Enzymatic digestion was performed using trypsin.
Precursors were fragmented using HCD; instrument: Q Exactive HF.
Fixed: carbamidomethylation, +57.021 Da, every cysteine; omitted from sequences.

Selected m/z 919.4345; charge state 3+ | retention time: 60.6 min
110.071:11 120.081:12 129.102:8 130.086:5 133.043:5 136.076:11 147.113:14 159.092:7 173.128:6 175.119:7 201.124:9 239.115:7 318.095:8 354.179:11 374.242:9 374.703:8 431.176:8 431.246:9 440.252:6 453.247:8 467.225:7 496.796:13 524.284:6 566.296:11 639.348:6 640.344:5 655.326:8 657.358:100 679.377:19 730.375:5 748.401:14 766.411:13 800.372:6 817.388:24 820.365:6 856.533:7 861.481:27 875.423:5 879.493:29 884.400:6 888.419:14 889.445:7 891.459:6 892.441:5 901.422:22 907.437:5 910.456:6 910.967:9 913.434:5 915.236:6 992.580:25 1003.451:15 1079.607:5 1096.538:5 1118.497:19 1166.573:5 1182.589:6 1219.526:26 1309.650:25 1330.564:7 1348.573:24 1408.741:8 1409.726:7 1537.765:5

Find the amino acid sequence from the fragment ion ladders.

The precursor, m/z 919.4345 with charge state 3+, has neutral mass 2755.282 Da.

Start at 19.018 (water plus a proton) and follow the y series from the C-terminus:
y1 147.113: +128.095 = K
y3 374.242: +227.129 = perhaps A + R, or L/I + N, or Q + V (order unknown)
y(n) 657.358: +283.116 = perhaps P + W (order unknown)
y(n) 817.388: +160.030 = C(+57.02)
y(n) 888.419: +71.031 = A
y(n) 1003.451: +115.032 = D
y(n) 1118.497: +115.046 = D
y(n) 1219.526: +101.029 = T
y(n) 1348.573: +129.047 = E
From the last y ion to the whole peptide (MH+): 1407.72 = an unresolved gap

Beginning at a proton (1.007), read the b ions from the N-terminus:
b2 239.115: +238.108 = perhaps H + T (order unknown)
b4 467.225: +228.110 = perhaps D + L/I, or E + V, or M + P (order unknown)
b5 566.296: +99.071 = V
b6 679.377: +113.081 = L/I
b7 766.411: +87.034 = S
b8 879.493: +113.082 = L/I
b9 992.580: +113.087 = L/I
b10 1079.607: +87.027 = S
b12 1309.650: +230.043 = maybe D + D
b14 1537.765: +228.115 = perhaps D + L/I, or E + V (order unknown)

b 1309.650 plus y 1348.573 differs from the neutral mass plus two protons by 99.07 = V

Reading, N- to C-terminus: [238.108 Da][228.110 Da]VLSLLS[230.043 Da]VETDDAC[283.116 Da][227.129 Da]K (unresolved stretches are given as masses). Leu and Ile weigh the same, so both are written L.

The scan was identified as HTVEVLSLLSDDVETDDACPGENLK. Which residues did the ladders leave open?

HT weighs 238.107, for the gap of 238.108.
VE weighs 228.111, for the gap of 228.110.
DD weighs 230.054, for the gap of 230.043.
PGE weighs 283.117, for the gap of 283.116.
NL weighs 227.127, for the gap of 227.129.
Calculated mass 2755.286 Da; observed 2755.282 Da.

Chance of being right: 99%
Peaks accounted for: 147.113 is y1, 374.242 is y3, 657.358 is y6, 817.388 is y7, 888.419 is y8, 1003.451 is y9, 1118.497 is y10, 1219.526 is y11, 1348.573 is y12, 239.115 is b2, 467.225 is b4, 566.296 is b5, 679.377 is b6, 766.411 is b7, 879.493 is b8, 440.252 is b8++, 992.580 is b9, 496.796 is b9++, 1079.607 is b10, 1309.650 is b12, 655.326 is b12++, 1408.741 is b13, 1537.765 is b14, 129.102 is y1-H2O, 130.086 is y1-NH3, 639.348 is y6-H2O, 800.372 is y7-NH3, 1330.564 is y12-H2O, 748.401 is b7-H2O, 374.703 is b7-H2O++, 861.481 is b8-H2O, 431.246 is b8-H2O++, 913.434 is precursor-H2O+++, 173.128 is int(TV-CO), 201.124 is int(TV), 318.095 is int(SDD), 431.176 is int(LSDD), 110.071 is imm. H, 133.043 is imm. C(cam)